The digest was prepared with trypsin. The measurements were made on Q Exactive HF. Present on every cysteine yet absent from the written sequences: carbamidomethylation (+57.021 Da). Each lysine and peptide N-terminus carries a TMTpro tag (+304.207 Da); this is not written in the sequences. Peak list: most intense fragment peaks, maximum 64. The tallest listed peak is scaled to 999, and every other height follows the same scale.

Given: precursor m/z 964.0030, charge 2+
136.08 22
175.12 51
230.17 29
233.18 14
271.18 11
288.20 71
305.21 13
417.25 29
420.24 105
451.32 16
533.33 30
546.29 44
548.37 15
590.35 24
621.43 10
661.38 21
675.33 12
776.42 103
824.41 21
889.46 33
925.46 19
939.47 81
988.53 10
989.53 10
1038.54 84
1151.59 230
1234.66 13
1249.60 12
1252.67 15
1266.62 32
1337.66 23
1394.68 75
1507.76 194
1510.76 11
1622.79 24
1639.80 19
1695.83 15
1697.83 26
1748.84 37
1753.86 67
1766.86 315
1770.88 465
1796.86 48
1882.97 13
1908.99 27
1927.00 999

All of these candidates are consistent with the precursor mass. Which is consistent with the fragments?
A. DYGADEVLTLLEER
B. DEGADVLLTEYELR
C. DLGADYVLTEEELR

C, i.e. DLGADYVLTEEELR. Matched fragment ions of the b and y series: 4 for A, 7 for B and 22 for C.

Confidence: very strong, 99%
Annotated peaks:
175.12,y1
288.20,y2
417.25,y3
546.29,y4
675.33,y5
889.46,y7
988.53,y8
1151.59,y9
1266.62,y10
1337.66,y11
1394.68,y12
1507.76,y13
420.24,b1
533.33,b2
590.35,b3
661.38,b4
776.42,b5
939.47,b6
1038.54,b7
1252.67,b9
1510.76,b11
1639.80,b12
271.18,y2-NH3
1249.60,y10-NH3
1234.66,b9-H2O
1927.00,parent
136.08,imm. Y
305.21,cleaved tag
989.53,y8 M+1